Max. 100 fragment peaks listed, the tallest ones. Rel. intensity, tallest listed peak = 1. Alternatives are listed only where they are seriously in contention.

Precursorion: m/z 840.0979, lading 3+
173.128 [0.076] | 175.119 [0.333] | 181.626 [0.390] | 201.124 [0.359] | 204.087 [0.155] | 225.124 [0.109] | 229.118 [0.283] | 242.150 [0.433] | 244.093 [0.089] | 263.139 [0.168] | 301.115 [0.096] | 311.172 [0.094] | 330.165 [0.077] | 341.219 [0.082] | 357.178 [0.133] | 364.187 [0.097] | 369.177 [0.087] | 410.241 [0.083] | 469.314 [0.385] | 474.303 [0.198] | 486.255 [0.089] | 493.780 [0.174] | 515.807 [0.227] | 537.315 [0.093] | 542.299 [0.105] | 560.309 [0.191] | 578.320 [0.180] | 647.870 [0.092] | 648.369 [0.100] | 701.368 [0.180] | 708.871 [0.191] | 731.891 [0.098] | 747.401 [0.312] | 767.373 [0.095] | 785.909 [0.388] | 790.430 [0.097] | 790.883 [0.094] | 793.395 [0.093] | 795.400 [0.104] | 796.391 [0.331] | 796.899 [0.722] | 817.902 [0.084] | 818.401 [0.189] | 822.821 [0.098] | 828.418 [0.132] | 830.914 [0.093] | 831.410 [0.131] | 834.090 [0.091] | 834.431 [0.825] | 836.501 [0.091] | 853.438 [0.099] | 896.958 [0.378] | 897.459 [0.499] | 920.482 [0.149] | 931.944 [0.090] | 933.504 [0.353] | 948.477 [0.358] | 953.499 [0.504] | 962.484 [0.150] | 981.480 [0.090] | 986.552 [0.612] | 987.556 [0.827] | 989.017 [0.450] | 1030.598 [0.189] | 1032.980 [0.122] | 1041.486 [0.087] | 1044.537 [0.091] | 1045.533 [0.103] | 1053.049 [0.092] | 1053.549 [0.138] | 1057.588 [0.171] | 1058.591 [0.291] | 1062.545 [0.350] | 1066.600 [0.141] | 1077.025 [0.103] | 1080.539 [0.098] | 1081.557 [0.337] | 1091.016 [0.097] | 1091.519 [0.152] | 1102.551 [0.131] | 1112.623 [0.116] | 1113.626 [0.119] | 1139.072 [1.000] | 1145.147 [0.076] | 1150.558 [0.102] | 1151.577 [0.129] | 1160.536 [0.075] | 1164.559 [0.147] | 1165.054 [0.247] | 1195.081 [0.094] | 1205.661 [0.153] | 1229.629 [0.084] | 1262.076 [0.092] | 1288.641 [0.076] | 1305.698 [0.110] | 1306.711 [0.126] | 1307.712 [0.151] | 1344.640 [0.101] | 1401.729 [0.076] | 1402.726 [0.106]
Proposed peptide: not identified

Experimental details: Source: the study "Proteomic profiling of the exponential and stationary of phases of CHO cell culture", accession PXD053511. The sample analysed here came from Cricetulus griseus. Recorded for this sample: strain: CHO-K1GS (non-antibody producing); material: cell pellet; medium: CD FortiCHO with 4 mM L-glutamine; treatment: cycloheximide before harvest; dose: 100 µg/ml for 5 min; time: 96 h (exponential phase). Digestion was done with trypsin. Run on Orbitrap Eclipse, fragmented with HCD.